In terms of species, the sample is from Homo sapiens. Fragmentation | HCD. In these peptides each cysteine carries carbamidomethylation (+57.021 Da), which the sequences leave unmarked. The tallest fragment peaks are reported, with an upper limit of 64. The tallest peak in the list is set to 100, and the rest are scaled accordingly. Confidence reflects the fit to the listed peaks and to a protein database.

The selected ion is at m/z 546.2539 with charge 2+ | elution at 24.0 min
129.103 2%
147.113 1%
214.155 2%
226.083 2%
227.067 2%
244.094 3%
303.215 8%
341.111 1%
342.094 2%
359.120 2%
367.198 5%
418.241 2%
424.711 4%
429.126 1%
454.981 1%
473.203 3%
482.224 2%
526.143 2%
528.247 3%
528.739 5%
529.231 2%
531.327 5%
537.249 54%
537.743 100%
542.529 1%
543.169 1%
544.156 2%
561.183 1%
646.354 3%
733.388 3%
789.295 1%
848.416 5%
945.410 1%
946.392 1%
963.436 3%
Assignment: QDDSDLDRK, probability 0.99
Matched intensity: 92%
Source protein: Cytoplasmic dynein 1 intermediate chain 1 (DYNC1I1, O14576)
Position in protein: 47-55
Taxon: Homo sapiens
Precursor neutral mass: 1090.493 Da
Residues the ladder does not order: none
Interpreted peaks: p-NH3^2+ at 537.743, p-H2O^2+ at 537.249, y2 at 303.215, y4 at 531.327, y7 at 848.416, y6^2+ at 367.198, y7^2+ at 424.711, y6 at 733.388, b2 at 244.094, b8^2+ at 473.203, y5 at 646.354, y8 at 963.436, b3-NH3 at 342.094, y3 at 418.241, b5-NH3 at 544.156, b2-NH3 at 227.067, b3 at 359.120, b2-H2O at 226.083, y8^2+ at 482.224, y1-H2O at 129.103, y1 at 147.113, b5-H2O at 543.169, b4-NH3 at 429.126, b5 at 561.183, b3-H2O at 341.111, b7 at 789.295